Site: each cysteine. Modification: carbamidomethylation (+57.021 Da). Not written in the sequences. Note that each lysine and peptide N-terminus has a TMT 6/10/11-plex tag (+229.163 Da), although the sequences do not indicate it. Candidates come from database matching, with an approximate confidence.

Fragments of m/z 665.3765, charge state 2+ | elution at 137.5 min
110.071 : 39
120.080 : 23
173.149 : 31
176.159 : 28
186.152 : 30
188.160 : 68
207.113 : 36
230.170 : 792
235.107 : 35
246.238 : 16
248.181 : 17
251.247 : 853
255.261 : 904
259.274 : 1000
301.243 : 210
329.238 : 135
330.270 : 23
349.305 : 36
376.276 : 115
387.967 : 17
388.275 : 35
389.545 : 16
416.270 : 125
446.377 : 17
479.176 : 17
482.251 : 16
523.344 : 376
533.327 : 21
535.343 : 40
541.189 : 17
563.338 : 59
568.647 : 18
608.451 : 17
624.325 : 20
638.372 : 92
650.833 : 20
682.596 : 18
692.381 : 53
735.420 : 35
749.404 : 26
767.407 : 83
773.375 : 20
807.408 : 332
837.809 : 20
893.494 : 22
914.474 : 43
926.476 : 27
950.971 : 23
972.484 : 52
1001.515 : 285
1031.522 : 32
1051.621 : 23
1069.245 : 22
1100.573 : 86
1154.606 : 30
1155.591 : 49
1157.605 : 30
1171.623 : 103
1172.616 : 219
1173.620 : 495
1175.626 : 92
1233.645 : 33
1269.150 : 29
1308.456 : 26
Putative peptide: VSFEDFK
Confidence in the match: 99%
Mods: only the fixed ones
Formula: C57[13C]8H98N10[15N]2O17
Calculated mass: 1328.7382 Da
Error: +0.2 ppm
Backbone bonds with an ion: 6 of 6
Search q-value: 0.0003
Neutral mass: 1328.738 Da
Fragment annotation: {"230.17": "cleaved tag", "523.34": "y2", "807.41": "b5", "1001.52": "y6", "301.24": "a1", "329.24": "b1", "416.27": "b2", "376.28": "y1", "638.37": "y3", "767.41": "y4", "563.34": "b3", "692.38": "b4", "914.47": "y5", "535.34": "a3", "388.28": "a2", "749.40": "y4-H2O", "120.08": "imm F", "479.18": "int SFED"}

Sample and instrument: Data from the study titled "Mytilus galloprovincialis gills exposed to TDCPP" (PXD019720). The sample comes from Mytilus galloprovincialis. Sample conditions: run type: fraction series; material: gills; mixed conditions: control, solvent control (acetone) and TDCPP 10 µg/L at 7 and 28 days; extract: high pH reversed-phase peptide fraction; fraction: fraction 5. Proteins were digested with trypsin. Measured on LTQ Orbitrap Elite.